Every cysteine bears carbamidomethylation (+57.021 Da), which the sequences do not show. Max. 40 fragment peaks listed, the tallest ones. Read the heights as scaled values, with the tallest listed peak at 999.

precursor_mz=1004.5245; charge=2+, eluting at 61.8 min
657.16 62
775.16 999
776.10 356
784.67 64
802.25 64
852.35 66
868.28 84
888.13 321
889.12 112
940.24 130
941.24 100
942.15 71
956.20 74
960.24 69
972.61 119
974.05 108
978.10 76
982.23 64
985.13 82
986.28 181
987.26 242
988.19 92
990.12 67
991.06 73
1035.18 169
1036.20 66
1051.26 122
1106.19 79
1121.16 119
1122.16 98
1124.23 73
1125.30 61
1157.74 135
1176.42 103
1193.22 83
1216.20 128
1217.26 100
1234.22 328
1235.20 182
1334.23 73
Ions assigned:
* 972.61 = y_10-H2O
Best candidate: TPVYTIASNAGM[Oxidation]EGALIVGK
Estimated probability: 0.60
Neutral mass: 2007.034 Da

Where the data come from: Protease used: trypsin. Ions fragmented via CID. The fragment scans are low resolution (about ±0.5 m/z).